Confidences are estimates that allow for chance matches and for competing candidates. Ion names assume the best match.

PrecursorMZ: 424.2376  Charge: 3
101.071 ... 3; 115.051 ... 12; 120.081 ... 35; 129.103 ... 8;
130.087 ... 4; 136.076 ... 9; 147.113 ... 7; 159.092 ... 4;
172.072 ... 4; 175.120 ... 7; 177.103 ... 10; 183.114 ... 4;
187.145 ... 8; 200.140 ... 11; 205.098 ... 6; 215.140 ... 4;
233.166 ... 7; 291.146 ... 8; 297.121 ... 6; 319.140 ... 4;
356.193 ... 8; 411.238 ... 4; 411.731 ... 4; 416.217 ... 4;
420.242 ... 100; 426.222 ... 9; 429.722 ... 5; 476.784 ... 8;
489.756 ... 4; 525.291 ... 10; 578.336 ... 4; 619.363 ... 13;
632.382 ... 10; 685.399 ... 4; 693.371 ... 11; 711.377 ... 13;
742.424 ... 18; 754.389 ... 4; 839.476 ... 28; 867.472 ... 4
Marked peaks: [(115.051, "b2"), (120.081, "F immonium"), (129.103, "y1-18"), (130.087, "y1-17"), (147.113, "y1"), (172.072, "b3"), (177.103, "internal GF-28"), (205.098, "internal GF"), (291.146, "a4"), (319.140, "b4"), (411.238, "y8-18(2+)"), (411.731, "y8-17(2+)"), (416.217, "y4"), (420.242, "y8(2+)"), (476.784, "y9(2+)"), (685.399, "y6"), (742.424, "y7"), (839.476, "y8")]
Match: GGGFIPGIRPGDK
Conf.: 0.99
Chemical formula: C57H91N17O16; Monoisotopic mass: 1269.6830 Da; Precursor mass error: +6.3 ppm; Explained intensity: 63%; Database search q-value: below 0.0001; Organism: Nitratidesulfovibrio vulgaris; Precursor neutral mass: 1269.691 Da

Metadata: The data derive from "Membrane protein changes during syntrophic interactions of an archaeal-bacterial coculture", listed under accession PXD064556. Organisms in this study: Nitratidesulfovibrio vulgaris str. Hildenborough and Methanococcus maripaludis S2. The sample: material: whole cells; medium: CCMA medium, anaerobic, 37 °C; time: stationary phase. Digestion enzyme: trypsin. The measurements used Orbitrap Exploris 480 as the mass spectrometer and HCD for fragmentation.